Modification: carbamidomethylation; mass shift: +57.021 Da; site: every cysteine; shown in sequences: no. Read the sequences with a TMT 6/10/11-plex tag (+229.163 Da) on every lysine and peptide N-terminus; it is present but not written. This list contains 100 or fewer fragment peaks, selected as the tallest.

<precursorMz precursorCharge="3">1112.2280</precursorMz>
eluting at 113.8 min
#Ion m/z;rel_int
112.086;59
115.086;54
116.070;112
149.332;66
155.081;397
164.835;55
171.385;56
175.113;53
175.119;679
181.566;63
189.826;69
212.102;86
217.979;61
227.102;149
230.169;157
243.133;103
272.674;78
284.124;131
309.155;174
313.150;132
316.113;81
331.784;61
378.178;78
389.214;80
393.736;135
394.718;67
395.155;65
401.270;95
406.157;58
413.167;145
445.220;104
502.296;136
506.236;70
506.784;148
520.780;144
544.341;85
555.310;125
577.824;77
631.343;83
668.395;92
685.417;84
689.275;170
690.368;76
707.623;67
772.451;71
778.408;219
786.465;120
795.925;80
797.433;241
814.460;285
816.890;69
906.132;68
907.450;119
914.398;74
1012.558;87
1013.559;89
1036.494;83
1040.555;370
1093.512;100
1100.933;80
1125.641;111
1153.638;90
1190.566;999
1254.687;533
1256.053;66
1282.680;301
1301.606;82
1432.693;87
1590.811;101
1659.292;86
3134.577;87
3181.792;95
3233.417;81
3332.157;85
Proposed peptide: GRELEPELEPGPGPGSALEPGEEFEIVDR (confidence 0.99)
Modified residues: only the fixed ones | Chemical formula: C143[13C]4H229N36[15N]O51 | Calculated monoisotopic mass: 3333.6568 Da | Mass error: +1.6 ppm | Bond coverage: 17 of 28 | Protein match: RUN and FYVE domain-containing protein 1 (RUFY1, Q96T51) | Residues: 13-41 | Neutral mass: 3333.662 Da | Residues whose order the peaks leave open: G1-L4, P6-E7, G11-G13, P14-A17, L18-E19, V27-D28
Interpreted peaks: imm R-NH3 112.086, PG internal 155.081, y1 175.119, GPG internal 212.102, EP internal 227.102, cleaved tag 230.169, EL internal 243.133, EPG internal 284.124, PGPG internal 309.155, PGSA internal 313.150, GEE internal 316.113, y3 389.214, EEF internal 406.157, EPGE internal 413.167, y7-H2O++ 445.220, y4 502.296, b7++ 520.780, a3 544.341, b3-NH3 555.310, y5 631.343, b4-NH3 668.395, b4 685.417, PGEEFE internal 689.275, b10++ 690.368, y6 778.408, a5 786.465, b13++ 795.925, b5-NH3 797.433, b5 814.460, y7 907.450, a7 1012.558, a7 isotope 1013.559, y8 1036.494, b7 1040.555, y9 1093.512, a8 1125.641, b8 1153.638, y10 1190.566, a9 1254.687, b9 1282.680, y11-H2O 1301.606, y12 1432.693

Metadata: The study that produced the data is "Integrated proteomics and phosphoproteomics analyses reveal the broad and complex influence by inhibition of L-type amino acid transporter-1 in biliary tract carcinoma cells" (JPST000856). Taxon: Homo sapiens. Sample details: strain: KKU-100; material: biliary tract cancer cells; extract: whole proteome. Digestion of the proteins employed trypsin. Which instrument? Q Exactive.